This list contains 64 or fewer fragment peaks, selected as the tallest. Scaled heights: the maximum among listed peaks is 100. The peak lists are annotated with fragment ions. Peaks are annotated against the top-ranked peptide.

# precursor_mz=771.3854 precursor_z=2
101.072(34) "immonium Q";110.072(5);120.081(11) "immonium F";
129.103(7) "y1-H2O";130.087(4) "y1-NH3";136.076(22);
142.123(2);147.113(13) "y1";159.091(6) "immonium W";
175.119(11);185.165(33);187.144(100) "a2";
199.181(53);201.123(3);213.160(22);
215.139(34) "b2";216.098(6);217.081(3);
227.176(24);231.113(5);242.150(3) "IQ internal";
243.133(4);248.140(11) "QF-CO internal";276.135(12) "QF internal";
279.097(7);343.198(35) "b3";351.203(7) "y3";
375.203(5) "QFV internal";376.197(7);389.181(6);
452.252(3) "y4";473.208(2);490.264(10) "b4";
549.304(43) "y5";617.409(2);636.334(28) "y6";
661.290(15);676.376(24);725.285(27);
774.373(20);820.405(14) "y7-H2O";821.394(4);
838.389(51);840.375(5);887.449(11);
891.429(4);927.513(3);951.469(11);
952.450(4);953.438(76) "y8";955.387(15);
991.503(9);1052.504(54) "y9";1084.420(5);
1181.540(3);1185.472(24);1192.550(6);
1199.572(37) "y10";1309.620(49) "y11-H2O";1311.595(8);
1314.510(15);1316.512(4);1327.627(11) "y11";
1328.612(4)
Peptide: TIQFVDW[Oxidation]SPTGFK
Assignment confidence: favoured, 75%
Measured neutral mass: 1540.756 Da

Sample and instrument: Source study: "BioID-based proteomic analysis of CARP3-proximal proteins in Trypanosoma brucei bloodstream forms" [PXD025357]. The specimen is from Trypanosoma brucei. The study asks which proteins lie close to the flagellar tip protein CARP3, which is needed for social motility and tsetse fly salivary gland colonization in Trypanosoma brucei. Recorded for this sample: material: cells; time: bloodstream form. enzyme=trypsin. Analysis was carried out on Q Exactive. The software merged each recognised isotope cluster into one peak at charge 1.